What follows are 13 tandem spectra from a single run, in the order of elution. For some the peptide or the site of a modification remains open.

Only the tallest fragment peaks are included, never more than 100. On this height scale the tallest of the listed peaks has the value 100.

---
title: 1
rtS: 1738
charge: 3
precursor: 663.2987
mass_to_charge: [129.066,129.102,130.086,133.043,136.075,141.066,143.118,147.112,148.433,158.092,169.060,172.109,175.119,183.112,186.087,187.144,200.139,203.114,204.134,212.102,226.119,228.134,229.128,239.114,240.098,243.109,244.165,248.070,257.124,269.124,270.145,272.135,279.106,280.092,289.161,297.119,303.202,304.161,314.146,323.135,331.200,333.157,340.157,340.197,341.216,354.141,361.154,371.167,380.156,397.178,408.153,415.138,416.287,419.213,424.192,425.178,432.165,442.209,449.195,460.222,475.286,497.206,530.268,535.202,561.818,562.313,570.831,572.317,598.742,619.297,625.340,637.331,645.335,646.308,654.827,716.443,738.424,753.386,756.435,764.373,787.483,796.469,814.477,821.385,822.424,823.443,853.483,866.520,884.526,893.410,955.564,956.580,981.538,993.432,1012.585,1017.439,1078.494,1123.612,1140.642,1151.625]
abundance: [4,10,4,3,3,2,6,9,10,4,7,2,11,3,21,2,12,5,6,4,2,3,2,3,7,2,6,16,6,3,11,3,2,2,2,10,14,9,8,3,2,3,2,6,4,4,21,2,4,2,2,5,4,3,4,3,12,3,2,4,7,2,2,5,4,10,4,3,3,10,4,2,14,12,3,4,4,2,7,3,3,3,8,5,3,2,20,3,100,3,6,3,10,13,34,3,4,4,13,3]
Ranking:
1. QQGGYQQSRGGSGGGYPM[Oxidation]R as its M+1 isotope - moderate
Peak labels: y1 at 175.119 | b3-NH3 at 297.119 | b3 at 314.146 | b2-NH3 at 240.098 | b2 at 257.124 | b4-NH3 at 354.141 | y1-NH3 at 158.092 | b2-H2O at 239.114 | Y immonium at 136.075 | a2 at 229.128 | b4 at 371.167 | y9^2 at 449.195

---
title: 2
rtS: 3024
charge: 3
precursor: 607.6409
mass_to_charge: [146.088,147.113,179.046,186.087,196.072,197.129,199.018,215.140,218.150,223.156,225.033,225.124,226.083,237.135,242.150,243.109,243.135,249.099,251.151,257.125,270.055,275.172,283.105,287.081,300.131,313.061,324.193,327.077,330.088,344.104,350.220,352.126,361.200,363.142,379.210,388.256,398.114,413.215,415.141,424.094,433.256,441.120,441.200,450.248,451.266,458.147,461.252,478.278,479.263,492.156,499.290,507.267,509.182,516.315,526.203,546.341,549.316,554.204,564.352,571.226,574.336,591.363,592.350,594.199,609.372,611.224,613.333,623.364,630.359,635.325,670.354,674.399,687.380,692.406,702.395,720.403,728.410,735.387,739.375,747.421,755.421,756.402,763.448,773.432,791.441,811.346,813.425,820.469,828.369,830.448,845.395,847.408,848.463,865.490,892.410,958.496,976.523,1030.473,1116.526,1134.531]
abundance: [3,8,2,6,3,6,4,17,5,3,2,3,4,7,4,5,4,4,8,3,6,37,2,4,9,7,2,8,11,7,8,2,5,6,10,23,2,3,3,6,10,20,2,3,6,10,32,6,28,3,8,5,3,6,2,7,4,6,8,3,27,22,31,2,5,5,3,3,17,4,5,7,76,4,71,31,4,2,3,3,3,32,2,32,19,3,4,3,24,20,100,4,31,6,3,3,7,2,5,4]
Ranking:
1. EIVHIQAGQC[Carbamidomethyl]GNQIGS[Dehydrated]K - moderate
Peak labels: y8 at 845.395 | b6-H2O at 702.395 | b7-H2O at 773.432 | b4-H2O at 461.252 | b5 at 592.350 | b6 at 720.403 | b8 at 848.463 | b4 at 479.263 | b5-H2O at 574.336 | y8-NH3 at 828.369 | b8-H2O at 830.448 | b7 at 791.441 | a2 at 215.140 | int. HIQ at 379.210 | int. GNQ at 300.131 | a5 at 564.352 | int. IVH at 350.220 | y1 at 147.113 | int. HI at 251.151 | b9 at 976.523 | int. VH at 237.135 | int. GQ at 186.087 | a4 at 451.266 | int. VHIQ at 478.278 | int. NQ at 243.109 | b2 at 243.135 | int. IQ at 242.150 | a6 at 692.406 | a8 at 820.469 | b2-H2O at 225.124 | int. HIQA at 450.248 | int. QAG at 257.125 | int. GNQI at 413.215 | int. HI-CO at 223.156 | b3-H2O at 324.193 | a7 at 763.448 | y10 at 1030.473

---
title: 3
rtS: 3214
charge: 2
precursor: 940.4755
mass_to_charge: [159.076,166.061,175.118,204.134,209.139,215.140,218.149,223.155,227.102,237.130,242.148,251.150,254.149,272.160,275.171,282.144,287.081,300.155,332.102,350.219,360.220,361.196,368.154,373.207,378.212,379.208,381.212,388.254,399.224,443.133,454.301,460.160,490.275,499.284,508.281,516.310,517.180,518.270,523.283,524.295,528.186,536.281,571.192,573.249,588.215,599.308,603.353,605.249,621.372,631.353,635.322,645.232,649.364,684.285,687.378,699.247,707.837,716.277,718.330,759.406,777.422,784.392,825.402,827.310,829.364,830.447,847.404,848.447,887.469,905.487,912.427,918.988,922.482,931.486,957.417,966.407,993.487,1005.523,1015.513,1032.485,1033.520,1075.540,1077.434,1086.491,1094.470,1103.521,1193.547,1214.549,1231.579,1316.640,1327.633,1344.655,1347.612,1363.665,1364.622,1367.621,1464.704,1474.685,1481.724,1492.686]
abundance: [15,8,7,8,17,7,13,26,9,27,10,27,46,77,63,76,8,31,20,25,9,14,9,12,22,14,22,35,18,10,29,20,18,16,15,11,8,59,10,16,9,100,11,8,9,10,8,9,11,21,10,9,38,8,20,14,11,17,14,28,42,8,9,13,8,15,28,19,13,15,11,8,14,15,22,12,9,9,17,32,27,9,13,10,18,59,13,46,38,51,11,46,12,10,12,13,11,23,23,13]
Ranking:
1. E[Carbamidomethyl]IVHLQAGQC[Carbamidomethyl]GNQIGAK - very low
2. [Carbamidomethyl]-EIVHLQAGQC[Carbamidomethyl]GNQIGAK - very low
3. [Carbamidomethyl]-EIVHIQAGQC[Carbamidomethyl]GNQIGAK - very low
Peak labels (first sequence): b4 at 536.281 | a2 at 272.160 | b2-H2O at 282.144 | y3 at 275.171 | b4-H2O at 518.270 | y11 at 1103.521 | y13 at 1344.655 | y12-NH3 at 1214.549 | b6 at 777.422 | y12 at 1231.579 | b5 at 649.364 | y4 at 388.254 | y10 at 1032.485 | b2 at 300.155 | b6-H2O at 759.406 | y8 at 847.404 | int. HL at 251.150 | int. HL-CO at 223.155 | int. IVH at 350.219 | b13-H2O at 1474.685 | y14 at 1481.724 | b3-H2O at 381.212 | b5-H2O at 631.353 | int. QC[Carbamidomethyl]GN at 460.160 | y7 at 687.378 | int. C[Carbamidomethyl]GN at 332.102 | b7 at 848.447 | b3 at 399.224 | y5-NH3 at 499.284 | a1 at 159.076 | b7-H2O at 830.447 | b8 at 905.487 | int. HLQ at 379.208 | b13 at 1492.686 | b8-H2O at 887.469 | y2 at 218.149 | b12-NH3 at 1347.612 | b12 at 1364.622 | y5 at 516.310 | a5 at 621.372 | y14-NH3 at 1464.704 | y13-NH3 at 1327.633 | int. LQ at 242.148 | y11-NH3 at 1086.491

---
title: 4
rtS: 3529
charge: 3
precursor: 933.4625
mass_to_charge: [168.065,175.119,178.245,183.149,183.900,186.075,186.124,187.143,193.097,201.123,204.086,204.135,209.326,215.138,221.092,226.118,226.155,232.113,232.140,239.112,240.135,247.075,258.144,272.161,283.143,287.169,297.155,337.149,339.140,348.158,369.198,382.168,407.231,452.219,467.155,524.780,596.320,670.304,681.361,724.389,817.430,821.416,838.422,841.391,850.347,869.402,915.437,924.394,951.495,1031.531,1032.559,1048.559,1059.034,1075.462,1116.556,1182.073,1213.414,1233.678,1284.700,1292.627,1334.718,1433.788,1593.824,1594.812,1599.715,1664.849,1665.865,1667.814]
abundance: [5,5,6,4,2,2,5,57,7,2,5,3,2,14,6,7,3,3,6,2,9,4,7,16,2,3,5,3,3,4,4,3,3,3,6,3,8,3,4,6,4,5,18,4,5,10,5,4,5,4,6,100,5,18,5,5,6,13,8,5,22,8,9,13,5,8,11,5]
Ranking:
1. TIGYMDIN[Deamidated]SHAC[Carbamidomethyl]VTGKPINQGGIHGR as its M+1 isotope - low
2. TIGYMDINSHAC[Carbamidomethyl]VTGKPINQGGIHGR as its M+2 isotope - very low
Either deamidation, or the instrument picked a heavier isotope.
Peak labels (first sequence): y10 at 1048.559 | a2 at 187.143 | y13 at 1334.718 | y8 at 838.422 | b3 at 272.161 | b2 at 215.138 | y12 at 1233.678 | y16 iso1 at 1665.865 | int. VTG-H2O at 240.135 | y15 at 1593.824 | y16 at 1664.849 | y14 at 1433.788 | y6 at 596.320 | int. VTG at 258.144 | int. GY-CO at 193.097 | int. GY at 221.092 | y7 at 724.389 | int. GYMD at 467.155 | y2 at 232.140 | y22^2 at 1182.073 | int. GK at 186.124 | y20^2 at 1059.034 | y21^2 at 1116.556 | y1 at 175.119 | y9 at 951.495 | y8-NH3 at 821.416 | int. MD at 247.075 | y3 at 369.198 | y10-NH3 at 1031.531 | int. TGK at 287.169 | y10^2 at 524.780 | int. KP at 226.155 | int. VT at 201.123

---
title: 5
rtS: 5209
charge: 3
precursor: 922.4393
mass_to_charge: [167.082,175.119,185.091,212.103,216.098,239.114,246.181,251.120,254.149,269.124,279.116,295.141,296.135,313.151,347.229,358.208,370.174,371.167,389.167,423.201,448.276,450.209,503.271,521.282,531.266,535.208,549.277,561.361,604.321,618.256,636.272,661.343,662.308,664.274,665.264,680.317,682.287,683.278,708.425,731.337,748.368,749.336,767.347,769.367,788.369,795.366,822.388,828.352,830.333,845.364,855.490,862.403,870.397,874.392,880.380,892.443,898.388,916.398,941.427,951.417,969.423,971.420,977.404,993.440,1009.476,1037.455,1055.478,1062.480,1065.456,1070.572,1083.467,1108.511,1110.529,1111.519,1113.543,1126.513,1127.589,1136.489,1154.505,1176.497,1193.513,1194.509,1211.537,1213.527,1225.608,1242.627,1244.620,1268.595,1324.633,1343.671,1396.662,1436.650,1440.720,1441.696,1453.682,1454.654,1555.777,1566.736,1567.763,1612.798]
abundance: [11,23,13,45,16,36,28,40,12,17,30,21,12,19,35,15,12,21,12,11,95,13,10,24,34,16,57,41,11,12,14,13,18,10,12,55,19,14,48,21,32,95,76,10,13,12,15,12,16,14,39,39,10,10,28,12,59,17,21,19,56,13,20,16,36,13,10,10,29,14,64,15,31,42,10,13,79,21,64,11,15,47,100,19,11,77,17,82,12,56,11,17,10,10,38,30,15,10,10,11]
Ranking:
1. HTGPGVMSMANAGPNTN[Deamidated]GSQFFITTVK - high
Order not fixed by the main ion series: H1-T2, P4-G5, P14-N15, N17-G18, S19-Q20, V26-K27
Peak labels: b13 at 1211.537 | b8-H2O at 749.336 | y4 at 448.276 | y11 at 1242.627 | b8 at 767.347 | b12 at 1154.505 | b11 at 1083.467 | b9 at 898.388 | b6 at 549.277 | b10 at 969.423 | y12 at 1343.671 | b7 at 680.317 | y6 at 708.425 | b13-NH3 at 1194.509 | int. PN at 212.103 | y5 at 561.361 | y7 at 855.490 | b2 at 239.114 | y3 at 347.229 | b6-H2O at 531.266 | b11-H2O at 1065.456 | y2 at 246.181 | b9-H2O at 880.380 | a6 at 521.282 | int. FF at 295.141 | b12-H2O at 1136.489 | a10 at 941.427 | b10-H2O at 951.417 | int. PNT at 313.151 | b7-H2O at 662.308 | int. GPN at 269.124 | int. NT at 216.098 | b13-H2O at 1193.513 | y9 at 1070.572 | a12 at 1126.513 | b5 at 450.209 | int. PGV at 254.149 | int. GPNT at 370.174 | b3 at 296.135 | int. QFF at 423.201 | y11-NH3 at 1225.608 | a9 at 870.397 | a11 at 1055.478

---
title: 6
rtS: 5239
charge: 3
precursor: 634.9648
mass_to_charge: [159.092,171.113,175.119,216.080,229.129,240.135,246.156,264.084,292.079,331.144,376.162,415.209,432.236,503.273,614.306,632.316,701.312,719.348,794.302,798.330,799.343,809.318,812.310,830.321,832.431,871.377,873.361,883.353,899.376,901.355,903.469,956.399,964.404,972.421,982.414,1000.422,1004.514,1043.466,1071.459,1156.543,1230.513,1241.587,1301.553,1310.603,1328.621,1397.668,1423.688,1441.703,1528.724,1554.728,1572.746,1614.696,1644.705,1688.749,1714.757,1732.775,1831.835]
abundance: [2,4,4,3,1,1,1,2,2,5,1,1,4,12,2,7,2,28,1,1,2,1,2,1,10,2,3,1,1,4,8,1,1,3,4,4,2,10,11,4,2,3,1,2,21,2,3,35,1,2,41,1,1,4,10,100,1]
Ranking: no confident match

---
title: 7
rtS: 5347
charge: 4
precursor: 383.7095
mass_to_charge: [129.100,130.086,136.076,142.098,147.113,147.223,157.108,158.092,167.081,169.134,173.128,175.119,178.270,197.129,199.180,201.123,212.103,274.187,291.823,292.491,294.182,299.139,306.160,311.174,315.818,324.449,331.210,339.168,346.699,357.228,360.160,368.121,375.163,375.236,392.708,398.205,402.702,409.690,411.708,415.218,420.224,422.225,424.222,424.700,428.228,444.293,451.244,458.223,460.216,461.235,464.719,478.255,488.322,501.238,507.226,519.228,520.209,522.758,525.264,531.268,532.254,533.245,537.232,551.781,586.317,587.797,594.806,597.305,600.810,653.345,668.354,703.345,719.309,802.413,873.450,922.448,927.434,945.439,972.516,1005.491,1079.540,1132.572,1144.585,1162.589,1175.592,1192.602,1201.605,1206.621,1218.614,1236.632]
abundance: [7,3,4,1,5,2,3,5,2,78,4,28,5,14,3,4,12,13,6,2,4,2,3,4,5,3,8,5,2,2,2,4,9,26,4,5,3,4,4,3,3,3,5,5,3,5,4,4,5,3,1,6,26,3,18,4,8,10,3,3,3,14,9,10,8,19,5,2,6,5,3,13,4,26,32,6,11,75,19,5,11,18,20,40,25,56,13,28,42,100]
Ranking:
1. VPVPNVSVVDLTVR plus a calcium ion in place of two protons (+37.947 Da), site not determined - high
Peak labels: y11 at 1236.632 | a2 at 169.134 | y11-H2O at 1218.614 | y1 at 175.119 | y4 at 488.322 | y3 at 375.236 | b2 at 197.129 | y2 at 274.187 | int. PNVS at 398.205 | y1-NH3 at 158.092 | int. VPN at 311.174 | y7-NH3^2 at 411.708 | int. PVP at 294.182 | y12^2 at 668.354 | y1-H2O at 157.108 | y7^2 at 420.224 | y3-H2O at 357.228

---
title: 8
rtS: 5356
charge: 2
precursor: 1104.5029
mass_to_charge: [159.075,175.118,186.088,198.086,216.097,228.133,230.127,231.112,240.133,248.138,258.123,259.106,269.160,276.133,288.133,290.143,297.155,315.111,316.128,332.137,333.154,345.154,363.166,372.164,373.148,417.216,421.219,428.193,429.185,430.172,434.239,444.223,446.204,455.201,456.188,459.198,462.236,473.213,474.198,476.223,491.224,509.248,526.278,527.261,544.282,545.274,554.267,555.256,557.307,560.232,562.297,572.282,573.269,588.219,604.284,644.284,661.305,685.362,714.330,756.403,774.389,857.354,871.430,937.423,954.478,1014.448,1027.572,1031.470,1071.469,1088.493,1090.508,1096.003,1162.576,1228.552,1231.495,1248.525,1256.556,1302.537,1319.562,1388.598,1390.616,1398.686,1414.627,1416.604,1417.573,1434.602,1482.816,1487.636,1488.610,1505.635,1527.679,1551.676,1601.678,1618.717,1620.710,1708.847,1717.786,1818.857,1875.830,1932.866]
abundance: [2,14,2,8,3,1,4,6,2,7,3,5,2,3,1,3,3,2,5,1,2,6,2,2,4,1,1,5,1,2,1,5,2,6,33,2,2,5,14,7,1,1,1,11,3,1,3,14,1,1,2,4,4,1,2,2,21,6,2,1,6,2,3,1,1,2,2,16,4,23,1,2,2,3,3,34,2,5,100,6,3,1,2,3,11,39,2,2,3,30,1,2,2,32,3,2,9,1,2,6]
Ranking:
1. QFGGTVLAN[Deamidated]AC[Carbamidomethyl]GPC[Carbamidomethyl]IGQWDR - very high
Order not fixed by the main ion series: Q1-F2, A8-N9, P13-C14
Peak labels: y11 at 1319.562 | b14 at 1434.602 | y10 at 1248.525 | y14 at 1618.717 | y13 at 1505.635 | y9 at 1088.493 | y5 at 661.305 | y8 at 1031.470 | b5-NH3 at 474.198 | y1 at 175.118 | b14-NH3 at 1417.573 | y15 at 1717.786 | int. GGT-H2O at 198.086 | a2 at 248.138 | y3 at 476.223 | y6 at 774.389 | b7-H2O at 685.362 | y18 at 1932.866 | y11-NH3 at 1302.537 | int. GPC[Carbamidomethyl]I at 428.193 | b2-NH3 at 259.106 | b5-H2O at 473.213 | b3-NH3 at 316.128 | b6-H2O at 572.282 | y9-NH3 at 1071.469 | b6-NH3 at 573.269 | b4-NH3 at 373.148 | b14-H2O at 1416.604 | y13-NH3 at 1488.610 | b9-H2O at 871.430 | int. GGT at 216.097 | y10-NH3 at 1231.495 | y2 at 290.143 | b2-H2O at 258.123 | b2 at 276.133 | y13-H2O at 1487.636 | y4 at 604.284 | int. QWD at 430.172 | y8-NH3 at 1014.448 | b4-H2O at 372.164 | p-NH3^2 at 1096.003 | y14-NH3 at 1601.678 | int. GQ at 186.088 | b3 at 333.154 | b13-H2O at 1256.556 | y5-NH3 at 644.284 | y3-NH3 at 459.198 | int. C[Carbamidomethyl]GP at 315.111 | y17 at 1875.830 | int. GT at 159.075 | int. FGGT at 363.166 | b8-H2O at 756.403 | b5 at 491.224 | y16 at 1818.857

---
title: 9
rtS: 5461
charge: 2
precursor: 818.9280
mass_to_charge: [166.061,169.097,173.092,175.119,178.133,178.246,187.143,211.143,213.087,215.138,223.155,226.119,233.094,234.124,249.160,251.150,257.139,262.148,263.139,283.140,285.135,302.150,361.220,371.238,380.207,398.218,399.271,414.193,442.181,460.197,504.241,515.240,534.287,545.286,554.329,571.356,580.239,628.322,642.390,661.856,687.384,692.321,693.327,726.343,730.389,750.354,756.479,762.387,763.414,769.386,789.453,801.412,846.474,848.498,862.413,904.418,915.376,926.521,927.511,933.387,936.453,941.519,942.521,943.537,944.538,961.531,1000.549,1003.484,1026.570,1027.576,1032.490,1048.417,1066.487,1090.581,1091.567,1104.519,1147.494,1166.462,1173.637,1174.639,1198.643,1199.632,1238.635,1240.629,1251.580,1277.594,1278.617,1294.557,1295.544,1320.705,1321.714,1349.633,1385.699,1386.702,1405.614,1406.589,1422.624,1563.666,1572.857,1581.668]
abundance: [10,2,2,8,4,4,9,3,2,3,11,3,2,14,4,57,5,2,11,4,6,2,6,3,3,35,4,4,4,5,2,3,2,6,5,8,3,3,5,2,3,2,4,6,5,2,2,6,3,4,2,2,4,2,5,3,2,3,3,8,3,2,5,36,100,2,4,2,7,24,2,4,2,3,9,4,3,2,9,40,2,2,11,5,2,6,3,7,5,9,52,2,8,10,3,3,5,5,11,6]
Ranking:
1. LHFFM[Oxidation]PGFAPLVSR as its M+2 isotope - high
Order not fixed by the main ion series: L1-H2, P10-L11
Peak labels: y9 iso1 at 944.538 | b2 at 251.150 | y12-CH4SO iso1 at 1321.714 | y11-CH4SO iso1 at 1174.639 | y9 at 943.537 | b3 at 398.218 | y10-CH4SO iso1 at 1027.576 | a2 at 223.155 | y12-CH4SO at 1320.705 | y11-CH4SO at 1173.637 | y1 at 175.119 | y5 at 571.356 | y10-CH4SO at 1026.570 | b4 at 545.286 | y3 at 361.220 | y6 at 642.390 | y5-NH3 at 554.329 | y8 at 846.474 | b5 iso1 at 693.327 | int. FFM[Oxidation] at 442.181 | b5-CH4SO at 628.322 | y10 at 1090.581 | b3-H2O at 380.207 | y9-NH3 at 926.521 | int. PGF at 302.150 | y7 at 789.453 | b5 at 692.321 | y2 at 262.148

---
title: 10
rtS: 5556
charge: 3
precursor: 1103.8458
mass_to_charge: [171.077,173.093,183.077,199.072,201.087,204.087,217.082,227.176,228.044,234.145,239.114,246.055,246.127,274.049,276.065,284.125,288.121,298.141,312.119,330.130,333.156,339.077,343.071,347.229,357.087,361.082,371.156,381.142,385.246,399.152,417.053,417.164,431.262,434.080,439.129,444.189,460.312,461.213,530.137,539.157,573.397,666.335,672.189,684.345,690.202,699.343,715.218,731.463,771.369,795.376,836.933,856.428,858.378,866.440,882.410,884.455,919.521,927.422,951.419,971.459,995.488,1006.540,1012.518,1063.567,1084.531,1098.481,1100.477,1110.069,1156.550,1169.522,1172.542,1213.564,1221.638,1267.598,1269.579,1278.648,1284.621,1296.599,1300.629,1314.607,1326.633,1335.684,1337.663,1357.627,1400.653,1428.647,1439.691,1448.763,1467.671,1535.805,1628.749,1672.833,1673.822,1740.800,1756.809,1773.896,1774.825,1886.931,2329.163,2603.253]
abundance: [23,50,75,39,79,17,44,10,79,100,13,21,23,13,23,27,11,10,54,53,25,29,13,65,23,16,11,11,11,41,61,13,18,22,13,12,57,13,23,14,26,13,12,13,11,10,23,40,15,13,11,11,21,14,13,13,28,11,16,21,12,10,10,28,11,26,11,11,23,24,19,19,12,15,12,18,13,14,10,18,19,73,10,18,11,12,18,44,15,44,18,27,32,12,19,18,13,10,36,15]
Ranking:
1. EAEN[Deamidated]C[Carbamidomethyl]DC[Carbamidomethyl]LQGFQLAHSLGGGTGSGMGTLLISK - low
2. EAENC[Carbamidomethyl]DC[Carbamidomethyl]LQ[Deamidated]GFQLAHSLGGGTGSGMGTLLISK - very low
3. EAENC[Carbamidomethyl]DC[Carbamidomethyl]LQGFQ[Deamidated]LAHSLGGGTGSGMGTLLISK - very low
Peak labels (first sequence): y2 at 234.145 | b2 at 201.087 | b2-H2O at 183.077 | y15 at 1335.684 | y3 at 347.229 | y4 at 460.312 | b3-H2O at 312.119 | b3 at 330.130 | a2 at 173.093 | y16 at 1448.763 | y17 at 1535.805 | y7 at 731.463 | y11 at 1063.567 | y9 at 919.521 | y5 at 573.397 | int. QGF at 333.156 | y14 at 1278.648 | int. QGFQ at 461.213 | y13 at 1221.638 | int. GTLL at 385.246 | y18^2 at 836.933 | y10 at 1006.540

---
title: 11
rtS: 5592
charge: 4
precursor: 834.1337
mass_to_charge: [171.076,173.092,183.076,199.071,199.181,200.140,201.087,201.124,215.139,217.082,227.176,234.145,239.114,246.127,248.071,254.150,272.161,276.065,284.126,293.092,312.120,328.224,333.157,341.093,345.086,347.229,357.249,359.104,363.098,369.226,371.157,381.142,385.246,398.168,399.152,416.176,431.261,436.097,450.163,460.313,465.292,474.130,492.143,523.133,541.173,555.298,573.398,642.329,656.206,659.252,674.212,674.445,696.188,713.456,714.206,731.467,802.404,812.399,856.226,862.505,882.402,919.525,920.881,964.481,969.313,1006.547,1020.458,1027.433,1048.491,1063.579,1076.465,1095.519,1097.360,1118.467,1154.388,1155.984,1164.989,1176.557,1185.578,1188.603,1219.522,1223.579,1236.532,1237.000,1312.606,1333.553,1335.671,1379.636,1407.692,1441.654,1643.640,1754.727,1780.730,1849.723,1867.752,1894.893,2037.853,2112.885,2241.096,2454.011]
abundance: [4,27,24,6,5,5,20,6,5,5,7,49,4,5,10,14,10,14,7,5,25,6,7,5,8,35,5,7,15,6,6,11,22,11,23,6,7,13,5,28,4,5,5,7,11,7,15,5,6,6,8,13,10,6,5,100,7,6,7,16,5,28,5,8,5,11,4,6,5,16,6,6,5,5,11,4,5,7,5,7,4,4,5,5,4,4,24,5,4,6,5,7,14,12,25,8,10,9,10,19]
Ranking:
1. EAESC[Carbamidomethyl]DC[Carbamidomethyl]LQGFQLTHSLGGGTGSGMGTLLISK with a sodium ion in place of a proton (+21.982 Da) (unlocalised) - very low
2. EAESC[Carbamidomethyl]DC[Carbamidomethyl]IQGFQLTHSLGGGTGSGMGTLLISK, carrying a sodium ion in place of a proton (+21.982 Da) at an undetermined site - very low
I/L variants: identical fragment masses.
Peak labels (first sequence): y7 at 731.467 | y2 at 234.145 | y3 at 347.229 | y4 at 460.313 | y9 at 919.525 | a2 at 173.092 | b16-H2O at 1867.752 | b2-H2O at 183.076 | int. GTLL at 385.246 | b2 at 201.087 | b24-H2O at 2454.011 | y8 at 862.505 | y11 at 1063.579 | int. SC[Carbamidomethyl]D at 363.098 | y5 at 573.398 | int. GTL-H2O at 254.150 | int. C[Carbamidomethyl]D at 276.065 | y6 at 674.445 | int. C[Carbamidomethyl]DC[Carbamidomethyl] at 436.097 | b10-H2O at 1154.388 | y10 at 1006.547 | int. SC[Carbamidomethyl] at 248.071 | int. GTL at 272.161 | b18-H2O at 2037.853 | b6-H2O at 696.188 | b19 at 2112.885 | int. SC[Carbamidomethyl]D-H2O at 345.086 | b7-H2O at 856.226 | int. LL at 227.176 | int. QGF at 333.157 | y7-H2O at 713.456 | int. SL at 201.124 | int. TLL at 328.224 | int. LL-CO at 199.181 | b8-H2O at 969.313 | b14-H2O at 1643.640 | b9-H2O at 1097.360 | int. LT at 215.139 | b6 at 714.206 | int. TH at 239.114 | b22-NH3^2 at 1155.984

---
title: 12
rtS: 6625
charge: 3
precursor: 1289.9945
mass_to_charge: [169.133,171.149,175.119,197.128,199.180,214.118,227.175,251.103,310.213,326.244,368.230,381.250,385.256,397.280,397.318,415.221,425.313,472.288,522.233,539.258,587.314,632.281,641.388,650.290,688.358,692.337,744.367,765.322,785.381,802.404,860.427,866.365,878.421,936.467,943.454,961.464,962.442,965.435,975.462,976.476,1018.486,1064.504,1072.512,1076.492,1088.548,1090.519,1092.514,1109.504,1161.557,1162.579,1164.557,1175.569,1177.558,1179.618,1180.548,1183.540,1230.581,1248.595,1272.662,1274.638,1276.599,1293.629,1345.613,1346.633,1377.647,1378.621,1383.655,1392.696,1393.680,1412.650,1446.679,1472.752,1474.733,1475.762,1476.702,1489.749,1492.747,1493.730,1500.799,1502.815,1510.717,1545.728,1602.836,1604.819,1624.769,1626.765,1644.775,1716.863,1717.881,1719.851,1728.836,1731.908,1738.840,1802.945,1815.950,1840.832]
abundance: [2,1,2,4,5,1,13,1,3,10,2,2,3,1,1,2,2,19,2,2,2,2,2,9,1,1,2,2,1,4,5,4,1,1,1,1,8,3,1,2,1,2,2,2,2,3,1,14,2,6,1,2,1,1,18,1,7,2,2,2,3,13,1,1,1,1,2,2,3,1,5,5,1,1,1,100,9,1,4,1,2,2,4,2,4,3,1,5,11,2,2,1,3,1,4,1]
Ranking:
1. LLVVTDPATDHQPITEASYVNIPVIAFC[Carbamidomethyl]NTDSPLR as its M+1 isotope - very high
Order not fixed by the main ion series: T5-D6, P7-I14, T15-Y19, P33-L34
Peak labels: y13 at 1489.749 | y4 at 472.288 | y10 at 1180.548 | y9 at 1109.504 | b2 at 227.175 | y11 at 1293.629 | y15 iso1 at 1717.881 | b3 at 326.244 | int. PATDHQ at 650.290 | y8 at 962.442 | a2 at 199.180 | y15 at 1716.863 | y16 at 1815.950 | int. PV at 197.128 | b14 at 1500.799 | y7 at 802.404 | y14 at 1602.836 | int. IPV at 310.213 | y11-NH3 at 1276.599 | y3 at 385.256 | int. PV-CO at 169.133 | b4 at 425.313 | y1 at 175.119 | int. PVIA at 381.250 | int. PATDH at 522.233 | y12 at 1392.696 | y3-NH3 at 368.230 | y21-NH3^2 at 1175.569 | b6 at 641.388 | y5 at 587.314 | int. VVTD at 415.221 | b12-H2O at 1272.662 | y7-NH3 at 785.381 | b18-NH3^2 at 936.467 | a4 at 397.318 | int. VN at 214.118 | y6 at 688.358 | int. SY at 251.103

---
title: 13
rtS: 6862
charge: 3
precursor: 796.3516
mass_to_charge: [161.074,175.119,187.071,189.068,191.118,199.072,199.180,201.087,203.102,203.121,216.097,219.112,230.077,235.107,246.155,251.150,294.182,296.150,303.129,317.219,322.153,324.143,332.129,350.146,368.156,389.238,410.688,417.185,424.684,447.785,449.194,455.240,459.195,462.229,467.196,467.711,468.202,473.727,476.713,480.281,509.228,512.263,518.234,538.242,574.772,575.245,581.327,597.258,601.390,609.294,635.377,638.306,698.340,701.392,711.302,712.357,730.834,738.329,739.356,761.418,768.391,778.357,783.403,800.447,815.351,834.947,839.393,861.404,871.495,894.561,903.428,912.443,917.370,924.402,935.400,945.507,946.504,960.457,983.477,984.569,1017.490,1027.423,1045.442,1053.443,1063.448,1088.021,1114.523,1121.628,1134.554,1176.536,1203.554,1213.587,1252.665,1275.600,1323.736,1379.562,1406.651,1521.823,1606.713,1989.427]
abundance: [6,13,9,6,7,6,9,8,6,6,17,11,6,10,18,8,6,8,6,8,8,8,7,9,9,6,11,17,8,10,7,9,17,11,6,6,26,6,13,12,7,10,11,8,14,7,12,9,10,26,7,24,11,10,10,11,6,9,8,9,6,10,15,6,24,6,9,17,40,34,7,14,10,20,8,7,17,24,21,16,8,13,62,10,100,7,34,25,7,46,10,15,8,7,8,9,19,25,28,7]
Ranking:
1. AFVH[Carbamidomethyl]WYVGEGMEEGEFSEAR - moderate
Peak labels: y5 at 609.294 | y8 at 924.402 | y2 at 246.155 | b6 at 861.404 | y1 at 175.119 | b2 at 219.112 | b5 at 698.340 | y4 at 462.229 | y9 at 1053.443 | b10 at 1203.554 | b4 at 512.263 | y5-H2O^2 at 296.150 | b8 at 1017.490 | a2 at 191.118

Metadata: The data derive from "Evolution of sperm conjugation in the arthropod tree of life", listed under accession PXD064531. Experimental condition: organism: Cuerna striata; material: spermatostyles (pooled from several males); extract: SDS-PAGE gel slice, in-gel tryptic digest; fraction: gel slice 3. Proteins were cut into peptides with trypsin. For these measurements the instrument was Orbitrap Fusion Lumos.